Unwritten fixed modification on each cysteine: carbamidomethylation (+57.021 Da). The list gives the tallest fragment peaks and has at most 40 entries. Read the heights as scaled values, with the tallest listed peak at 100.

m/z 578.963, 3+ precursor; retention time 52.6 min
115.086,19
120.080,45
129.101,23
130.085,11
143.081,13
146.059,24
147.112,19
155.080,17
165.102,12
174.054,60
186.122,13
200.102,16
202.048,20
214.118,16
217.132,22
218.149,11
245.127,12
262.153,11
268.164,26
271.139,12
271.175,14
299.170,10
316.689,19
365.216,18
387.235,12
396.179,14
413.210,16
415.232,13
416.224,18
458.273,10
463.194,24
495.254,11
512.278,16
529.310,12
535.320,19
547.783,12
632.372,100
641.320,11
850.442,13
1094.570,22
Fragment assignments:
* 147.112 = y1
* 218.149 = y2
* 365.216 = y3
* 535.320 = y5
* 268.164 = y5 2+
* 632.372 = y6
* 316.689 = y6 2+
* 850.442 = y7
* 1094.570 = y9
* 547.783 = y9 2+
* 143.081 = b2
* 200.102 = b3
* 299.170 = b4
* 413.210 = b5
* 512.278 = b6
* 641.320 = b7
* 129.101 = y1-H2O
* 130.085 = y1-NH3
* 495.254 = b6-NH3
* 115.086 = a2
* 271.175 = a4
* 155.080 = int. PG
* 186.122 = int. VN-CO
* 214.118 = int. VN
* 217.132 = int. PF-CO
* 245.127 = int. PF
* 271.139 = int. GVN
* 415.232 = int. PGLF
* 463.194 = int. PFW[Dioxidation]
* 120.080 = F immonium
Proposed sequence: AAGVNVEPFW[Dioxidation]PGLFAK [good]
Molecular formula: C83H119N19O22 | Theoretical neutral mass: 1733.8777 Da | Bonds covered: 12 of 15 | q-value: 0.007 | Source protein: Large ribosomal subunit protein P1 (RPLP1, P05386) | Location: 34-49 | Stretches of unproven order: P8-F9, G12-L13

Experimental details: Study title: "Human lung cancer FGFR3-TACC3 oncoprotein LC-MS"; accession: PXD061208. Material from Homo sapiens was analysed. The sample: strain: A549; material: cell lysate immunoprecipitate; extract: anti-FLAG immunoprecipitation. Digestion was done with trypsin. Acquisition details: instrument Orbitrap Exploris 480, fragmentation HCD.